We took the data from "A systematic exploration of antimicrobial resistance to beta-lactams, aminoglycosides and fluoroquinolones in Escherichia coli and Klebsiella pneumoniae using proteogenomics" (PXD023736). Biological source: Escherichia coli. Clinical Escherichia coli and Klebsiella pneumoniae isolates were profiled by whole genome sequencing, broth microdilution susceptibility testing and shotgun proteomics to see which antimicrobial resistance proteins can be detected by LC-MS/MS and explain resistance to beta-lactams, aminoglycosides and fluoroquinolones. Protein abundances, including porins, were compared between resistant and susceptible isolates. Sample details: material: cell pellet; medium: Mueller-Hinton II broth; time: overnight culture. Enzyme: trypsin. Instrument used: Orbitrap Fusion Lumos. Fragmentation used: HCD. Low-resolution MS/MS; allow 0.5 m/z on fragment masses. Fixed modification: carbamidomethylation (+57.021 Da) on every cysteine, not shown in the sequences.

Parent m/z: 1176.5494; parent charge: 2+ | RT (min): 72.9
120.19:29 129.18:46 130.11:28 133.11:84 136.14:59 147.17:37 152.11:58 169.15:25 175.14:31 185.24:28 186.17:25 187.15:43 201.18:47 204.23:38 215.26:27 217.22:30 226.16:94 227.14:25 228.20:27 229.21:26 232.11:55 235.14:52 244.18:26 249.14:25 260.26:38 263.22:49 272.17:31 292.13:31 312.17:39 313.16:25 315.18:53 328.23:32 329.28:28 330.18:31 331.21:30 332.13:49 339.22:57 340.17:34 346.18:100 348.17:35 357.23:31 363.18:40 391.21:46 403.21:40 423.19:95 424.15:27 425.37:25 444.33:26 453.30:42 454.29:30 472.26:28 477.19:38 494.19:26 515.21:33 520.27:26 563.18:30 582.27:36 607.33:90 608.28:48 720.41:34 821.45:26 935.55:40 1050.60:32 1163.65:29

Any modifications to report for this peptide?
No, there is none to report.

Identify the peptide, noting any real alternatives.
MMCANPQLNELDNTISEMLK
Probability correct: 0.90

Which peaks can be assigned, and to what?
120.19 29 none
129.18 46 y_1-H2O
130.11 28 none
133.11 84 none
136.14 59 none
147.17 37 y_1
152.11 58 none
169.15 25 none
175.14 31 none
185.24 28 none
186.17 25 none
187.15 43 none
201.18 47 none
204.23 38 none
215.26 27 none
217.22 30 none
226.16 94 none
227.14 25 none
228.20 27 none
229.21 26 none
232.11 55 none
235.14 52 a_2
244.18 26 none
249.14 25 none
260.26 38 y_2
263.22 49 b_2
272.17 31 none
292.13 31 none
312.17 39 none
313.16 25 none
315.18 53 none
328.23 32 none
329.28 28 none
330.18 31 none
331.21 30 none
332.13 49 none
339.22 57 none
340.17 34 none
346.18 100 none
348.17 35 none
357.23 31 none
363.18 40 none
391.21 46 y_3
403.21 40 none
423.19 95 b_3
424.15 27 b_3 M+1
425.37 25 none
444.33 26 none
453.30 42 none
454.29 30 none
472.26 28 none
477.19 38 none
494.19 26 b_4
515.21 33 none
520.27 26 y_4
563.18 30 none
582.27 36 y_10++
607.33 90 y_5
608.28 48 none
720.41 34 y_6
821.45 26 y_7
935.55 40 y_8
1050.60 32 y_9
1163.65 29 y_10

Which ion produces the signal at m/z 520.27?
The signal at m/z 520.27 corresponds to y_4, namely the last 4 residues (EMLK), charge 1+.

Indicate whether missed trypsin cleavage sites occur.
None.

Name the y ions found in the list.
y1, y2, y3, y4, y5, y6, y7, y8, y9 and y10.

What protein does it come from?
Heat shock protein HslJ (hslJ, P52644), residues 91 to 110.